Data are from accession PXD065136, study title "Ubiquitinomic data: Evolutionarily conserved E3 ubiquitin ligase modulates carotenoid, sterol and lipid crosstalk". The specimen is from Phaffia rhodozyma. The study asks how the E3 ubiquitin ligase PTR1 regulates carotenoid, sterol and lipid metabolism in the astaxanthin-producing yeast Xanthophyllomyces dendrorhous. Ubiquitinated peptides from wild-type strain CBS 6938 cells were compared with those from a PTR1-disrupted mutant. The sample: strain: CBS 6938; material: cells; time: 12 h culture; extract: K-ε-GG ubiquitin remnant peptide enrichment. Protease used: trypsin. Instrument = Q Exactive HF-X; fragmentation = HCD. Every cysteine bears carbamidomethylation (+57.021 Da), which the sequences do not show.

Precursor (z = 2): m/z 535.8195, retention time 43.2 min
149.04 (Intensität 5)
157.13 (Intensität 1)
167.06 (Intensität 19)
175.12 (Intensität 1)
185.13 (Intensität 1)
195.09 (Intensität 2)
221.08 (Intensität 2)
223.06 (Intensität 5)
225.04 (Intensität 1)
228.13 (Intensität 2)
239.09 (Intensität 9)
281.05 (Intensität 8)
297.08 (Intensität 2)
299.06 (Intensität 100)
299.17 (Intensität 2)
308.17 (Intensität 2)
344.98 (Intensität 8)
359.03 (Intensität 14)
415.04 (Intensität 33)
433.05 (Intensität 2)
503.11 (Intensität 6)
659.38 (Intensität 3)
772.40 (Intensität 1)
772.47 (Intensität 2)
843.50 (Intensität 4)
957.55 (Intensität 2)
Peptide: INALEK[GG]LR
Estimated confidence: probable
Other candidates: n/a
Modifications: a diglycine remnant of ubiquitin on K6
Monoisotopic mass: 1069.6244 Da
Share of listed intensity explained: 7%
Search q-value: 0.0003
From protein: Cytosolic sorting protein GGA2/TOM1 (A0A0F7SUZ4)
Residues: 263-270
Species: Phaffia rhodozyma
Stretches of unproven order: E5-L7
Labelled peaks:
149.04 (Intensität 5) [none]
157.13 (Intensität 1) [none]
167.06 (Intensität 19) [none]
175.12 (Intensität 1) [y1]
185.13 (Intensität 1) [none]
195.09 (Intensität 2) [none]
221.08 (Intensität 2) [none]
223.06 (Intensität 5) [none]
225.04 (Intensität 1) [none]
228.13 (Intensität 2) [b2]
239.09 (Intensität 9) [none]
281.05 (Intensität 8) [none]
297.08 (Intensität 2) [none]
299.06 (Intensität 100) [none]
299.17 (Intensität 2) [b3]
308.17 (Intensität 2) [none]
344.98 (Intensität 8) [none]
359.03 (Intensität 14) [none]
415.04 (Intensität 33) [none]
433.05 (Intensität 2) [none]
503.11 (Intensität 6) [none]
659.38 (Intensität 3) [y4]
772.40 (Intensität 1) [none]
772.47 (Intensität 2) [y5]
843.50 (Intensität 4) [y6]
957.55 (Intensität 2) [y7]